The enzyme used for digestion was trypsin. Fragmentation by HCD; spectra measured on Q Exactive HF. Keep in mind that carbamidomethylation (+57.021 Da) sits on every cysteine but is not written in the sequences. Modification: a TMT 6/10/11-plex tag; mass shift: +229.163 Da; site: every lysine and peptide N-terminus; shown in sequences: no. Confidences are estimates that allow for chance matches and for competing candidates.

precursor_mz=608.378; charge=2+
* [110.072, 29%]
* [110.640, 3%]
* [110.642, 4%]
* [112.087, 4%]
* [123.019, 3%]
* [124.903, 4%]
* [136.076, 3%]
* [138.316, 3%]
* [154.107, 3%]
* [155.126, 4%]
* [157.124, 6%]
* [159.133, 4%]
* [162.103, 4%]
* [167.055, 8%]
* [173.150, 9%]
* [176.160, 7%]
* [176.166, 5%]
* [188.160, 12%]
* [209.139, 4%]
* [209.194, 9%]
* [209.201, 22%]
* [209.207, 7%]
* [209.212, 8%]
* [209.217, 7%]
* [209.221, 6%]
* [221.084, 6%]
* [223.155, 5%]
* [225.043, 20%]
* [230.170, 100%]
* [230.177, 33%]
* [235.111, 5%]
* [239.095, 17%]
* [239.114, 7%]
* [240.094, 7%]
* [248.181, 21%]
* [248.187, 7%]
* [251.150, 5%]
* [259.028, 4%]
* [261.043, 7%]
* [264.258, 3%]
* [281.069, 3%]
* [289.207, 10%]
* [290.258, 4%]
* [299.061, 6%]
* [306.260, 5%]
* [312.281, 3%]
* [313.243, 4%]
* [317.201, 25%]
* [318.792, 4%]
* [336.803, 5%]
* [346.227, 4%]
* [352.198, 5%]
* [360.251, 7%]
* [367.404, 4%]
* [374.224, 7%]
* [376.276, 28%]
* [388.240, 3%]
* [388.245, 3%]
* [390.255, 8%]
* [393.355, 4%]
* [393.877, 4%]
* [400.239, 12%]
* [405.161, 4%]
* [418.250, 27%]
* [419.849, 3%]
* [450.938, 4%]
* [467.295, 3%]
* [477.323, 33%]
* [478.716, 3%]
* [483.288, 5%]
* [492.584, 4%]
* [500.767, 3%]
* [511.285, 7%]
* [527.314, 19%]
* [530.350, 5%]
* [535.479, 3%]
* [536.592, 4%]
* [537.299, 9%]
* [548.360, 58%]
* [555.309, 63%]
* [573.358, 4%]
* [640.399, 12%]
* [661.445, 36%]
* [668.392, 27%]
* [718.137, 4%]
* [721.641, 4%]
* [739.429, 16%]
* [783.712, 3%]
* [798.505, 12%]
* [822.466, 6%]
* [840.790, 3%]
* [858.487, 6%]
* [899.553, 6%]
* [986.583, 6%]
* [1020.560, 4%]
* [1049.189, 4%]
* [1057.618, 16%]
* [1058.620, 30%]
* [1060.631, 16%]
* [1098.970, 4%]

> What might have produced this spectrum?
STHIATK - 0.99

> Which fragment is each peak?
tag ion at 230.17 | b3 at 555.31 | y3 at 548.36 | y4 at 661.45 | y2 at 477.32 | Imm-H at 110.07 | y1 at 376.28 | b2 at 418.25 | b4 at 668.39 | b1 at 317.20 | a3 at 527.31 | b5 at 739.43 | a4 at 640.40 | b2-H2O at 400.24 | y5 at 798.51 | a1 at 289.21 | b3-H2O at 537.30 | a2 at 390.26 | internal TH at 239.11 | y6 at 899.55 | b6-H2O at 822.47 | internal HI-CO at 223.16 | internal THI at 352.20 | y3-H2O at 530.35 | internal HI at 251.15

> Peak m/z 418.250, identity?
Identity of m/z 418.250: b2 - the first 2 residues (ST), charge 1+.

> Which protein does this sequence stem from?
12S rRNA N(4)-cytidine methyltransferase METTL15 (METTL15, A6NJ78), residues 277 to 283.

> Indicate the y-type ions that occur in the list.
y1, y2, y3, y4, y5 and y6.